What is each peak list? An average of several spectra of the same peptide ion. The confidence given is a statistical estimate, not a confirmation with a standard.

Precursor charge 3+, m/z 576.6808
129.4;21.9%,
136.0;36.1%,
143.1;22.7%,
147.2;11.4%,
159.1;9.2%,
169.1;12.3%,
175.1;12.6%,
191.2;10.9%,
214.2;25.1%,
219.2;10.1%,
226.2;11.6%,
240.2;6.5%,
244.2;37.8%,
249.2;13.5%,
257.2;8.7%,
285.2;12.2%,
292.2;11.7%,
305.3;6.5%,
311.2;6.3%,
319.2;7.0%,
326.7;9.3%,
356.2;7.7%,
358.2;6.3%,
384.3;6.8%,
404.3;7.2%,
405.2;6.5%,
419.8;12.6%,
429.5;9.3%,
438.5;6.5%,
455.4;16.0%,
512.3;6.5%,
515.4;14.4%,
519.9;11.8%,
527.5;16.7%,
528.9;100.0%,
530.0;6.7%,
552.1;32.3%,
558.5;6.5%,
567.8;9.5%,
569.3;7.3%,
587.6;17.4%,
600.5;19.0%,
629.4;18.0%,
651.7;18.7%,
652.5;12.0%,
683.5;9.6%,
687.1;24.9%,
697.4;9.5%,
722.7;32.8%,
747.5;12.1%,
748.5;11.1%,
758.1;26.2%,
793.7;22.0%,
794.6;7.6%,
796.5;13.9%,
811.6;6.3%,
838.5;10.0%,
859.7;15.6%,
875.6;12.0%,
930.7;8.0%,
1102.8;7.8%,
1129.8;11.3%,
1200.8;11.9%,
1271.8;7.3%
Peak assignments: 147.2 y(1) +K, 244.2 y(2) +P, 1102.8 y(10), 552.1 y(10)^2, 587.6 y(11)^2 +A, 651.7 y(12)^2 +Q, 687.1 y(13)^2 +A, 722.7 y(14)^2 +A, 758.1 y(15)^2 +A, 793.7 y(16)^2 +A, 143.1 b(2) +AA, 214.2 b(3) +A, 285.2 b(4) +A, 356.2 b(5) +A, 629.4 b(14)^2, 226.2 y(2)-18, 257.2 a(4)
First choice: AAAAAAQAPPRPLAVKPK (0.99)
Order not shown by the fragments: P9-A14, V15-K16

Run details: Origin (species): Zea mays. Which fragmentation method? HCD. Fragment tolerance: 0.5 m/z.